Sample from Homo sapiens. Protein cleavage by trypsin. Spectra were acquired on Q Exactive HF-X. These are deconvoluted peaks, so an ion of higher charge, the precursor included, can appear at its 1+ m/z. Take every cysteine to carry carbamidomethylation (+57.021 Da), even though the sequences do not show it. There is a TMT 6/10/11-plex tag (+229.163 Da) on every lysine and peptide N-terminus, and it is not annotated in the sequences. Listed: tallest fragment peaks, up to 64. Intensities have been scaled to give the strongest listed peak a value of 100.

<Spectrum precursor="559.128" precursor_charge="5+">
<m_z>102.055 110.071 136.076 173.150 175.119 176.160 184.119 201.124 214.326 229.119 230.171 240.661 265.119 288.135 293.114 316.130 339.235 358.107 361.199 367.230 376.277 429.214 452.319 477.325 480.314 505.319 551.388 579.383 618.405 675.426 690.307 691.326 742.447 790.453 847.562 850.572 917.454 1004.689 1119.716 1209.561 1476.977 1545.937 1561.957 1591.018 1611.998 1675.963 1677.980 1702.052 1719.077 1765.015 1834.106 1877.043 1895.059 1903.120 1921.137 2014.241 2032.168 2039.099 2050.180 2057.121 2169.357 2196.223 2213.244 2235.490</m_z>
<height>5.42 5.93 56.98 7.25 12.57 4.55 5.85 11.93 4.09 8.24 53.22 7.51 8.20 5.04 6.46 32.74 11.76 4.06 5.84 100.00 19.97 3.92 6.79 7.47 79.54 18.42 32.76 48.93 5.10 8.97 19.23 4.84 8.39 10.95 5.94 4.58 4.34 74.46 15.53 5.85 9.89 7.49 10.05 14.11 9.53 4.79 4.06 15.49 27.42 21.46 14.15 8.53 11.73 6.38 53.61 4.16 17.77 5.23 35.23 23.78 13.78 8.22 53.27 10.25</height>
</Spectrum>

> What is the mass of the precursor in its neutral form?
(m/z − 1.00728) × 5 = 2790.604 Da.

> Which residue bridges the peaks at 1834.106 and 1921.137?
Measured gap 87.031 versus residue mass 87.032: a match to serine (S).

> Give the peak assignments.
376.277 (y1+), 477.325 (y2+), 1004.689 (y5+), 1119.716 (y6+), 1476.977 (y7+), 1591.018 (y8+), 1719.077 (y9+), 1834.106 (y10+), 1921.137 (y11+), 2050.180 (y12+), 2213.244 (y13+), 367.230 (b1+), 184.119 (b1++), 480.314 (b2+), 240.661 (b2++), 579.383 (b3+), 742.447 (b4+), 1702.052 (y9-NH3+), 1903.120 (y11-H2O+), 2032.168 (y12-H2O+), 2196.223 (y13-NH3+), 339.235 (a1+), 452.319 (a2+), 551.388 (a3+), 265.119 (int YE-CO), 293.114 (int YE), 102.055 (imm(E)), 110.071 (imm(H)), 136.076 (imm(Y)), 230.171 (tag ion)

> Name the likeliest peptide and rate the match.
HLVYESDQNKDGKLTK
Confidence in the match: 99%

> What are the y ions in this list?
y1, y2, y5, y6, y7, y8, y9, y10, y11, y12 and y13.

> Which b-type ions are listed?
b1, b2, b3 and b4.

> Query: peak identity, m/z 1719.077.
The peak at m/z 1719.077 is assigned to y9+, which represents the last 9 residues (QNKDGKLTK), charge 1+.